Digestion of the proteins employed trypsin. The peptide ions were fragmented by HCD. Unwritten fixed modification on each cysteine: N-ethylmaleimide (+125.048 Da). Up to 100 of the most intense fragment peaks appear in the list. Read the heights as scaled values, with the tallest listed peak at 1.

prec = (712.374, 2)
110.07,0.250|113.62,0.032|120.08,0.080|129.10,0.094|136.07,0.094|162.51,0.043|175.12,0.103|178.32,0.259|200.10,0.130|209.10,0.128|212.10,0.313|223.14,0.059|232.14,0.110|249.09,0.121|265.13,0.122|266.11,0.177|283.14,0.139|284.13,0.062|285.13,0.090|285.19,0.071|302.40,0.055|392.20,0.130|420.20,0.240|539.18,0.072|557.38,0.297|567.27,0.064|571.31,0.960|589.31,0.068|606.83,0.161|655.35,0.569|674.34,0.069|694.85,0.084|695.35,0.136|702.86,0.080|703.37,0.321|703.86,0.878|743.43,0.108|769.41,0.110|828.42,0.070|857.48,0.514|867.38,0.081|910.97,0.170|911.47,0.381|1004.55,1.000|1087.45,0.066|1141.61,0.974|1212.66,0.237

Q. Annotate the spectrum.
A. {"1004.55": "y9", "1141.61": "y10", "571.31": "y10 2+", "703.86": "precursor-NH3 2+", "655.35": "y12 2+", "857.48": "y8", "703.37": "precursor-H2O 2+", "212.10": "b2", "557.38": "y5", "110.07": "imm. H", "420.20": "b4", "1212.66": "y11", "266.11": "b3-NH3", "606.83": "y11 2+", "283.14": "b3", "392.20": "a4", "209.10": "internal-AH", "265.13": "b3-H2O", "232.14": "y2", "743.43": "y7", "175.12": "y1", "285.13": "internal-HF", "867.38": "b8", "120.08": "imm. F", "567.27": "b5"}

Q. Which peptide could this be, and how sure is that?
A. NPAHFNADLLVGR (very high)

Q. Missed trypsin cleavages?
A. No, none.

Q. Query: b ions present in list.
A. b2, b3, b4, b5 and b8.